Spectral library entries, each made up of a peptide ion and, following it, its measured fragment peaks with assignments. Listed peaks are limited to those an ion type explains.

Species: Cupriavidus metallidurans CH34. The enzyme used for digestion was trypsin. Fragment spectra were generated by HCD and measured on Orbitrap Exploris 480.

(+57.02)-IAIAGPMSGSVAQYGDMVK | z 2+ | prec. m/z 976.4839
155.082 2.4 <int(GP)>
157.133 2.1 <int(AI-CO)>
185.129 2.6 <int(AI)>
200.103 1.2 <int(AQ)>
201.105 2.7 <int(PM-CO)>
214.155 56.7 <a2>
226.118 3.5 <int(AGP)>
229.101 1.6 <int(PM)>
242.150 100.0 <b2>
246.182 2.2 <y2>
286.120 1.4 <int(GPM)>
316.132 1.2 <int(PMS)>
327.239 1.5 <a3>
349.148 1.2 <int(QYG)>
355.234 28.4 <b3>
377.222 2.9 <y3>
426.272 5.7 <b4>
483.294 2.9 <b5>
492.248 2.2 <y4>
531.262 1.1 <y5-H2O>
549.270 8.0 <y5>
559.256 1.3 <int(PMSGSV)>
612.288 1.0 <y12-H2O^2>
712.331 12.2 <y6>
726.334 1.1 <y14-H2O^2>
735.339 2.7 <y14^2>
822.382 2.4 <y7-H2O>
823.363 3.9 <y7-NH3>
840.392 6.5 <y7>
893.416 1.5 <y8-H2O>
911.432 17.6 <y8>
1010.491 4.6 <y9>
1097.529 3.6 <y10>
1154.548 13.2 <y11>
1223.568 1.3 <y12-H2O>
1224.539 1.9 <y12-NH3>
1241.587 17.0 <y12>
1372.619 3.2 <y13>
1451.664 1.9 <y14-H2O>
1452.632 1.9 <y14-NH3>
1469.675 19.1 <y14>
1508.679 2.2 <y15-H2O>
1526.699 21.9 <y15>
1579.729 1.5 <y16-H2O>
1580.705 1.6 <y16-NH3>
1597.734 18.1 <y16>
1710.812 4.7 <y17>
1781.849 2.0 <y18>
Probability: 85%

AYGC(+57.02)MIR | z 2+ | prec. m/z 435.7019
104.053 3.5 <immonium M>
112.087 6.3 <immonium R-NH3>
136.076 100.0 <immonium Y>
157.109 2.3 <y1-H2O>
158.092 7.4 <y1-NH3>
175.119 39.2 <y1>
207.113 49.7 <a2>
235.108 7.5 <b2>
271.178 4.2 <y2-NH3>
288.203 4.3 <y2>
349.100 5.2 <int(GC(+57.02)M)>
419.245 4.1 <y3>
579.275 10.5 <y4>
636.295 69.4 <y5>
799.361 6.5 <y6>
Probability: 99%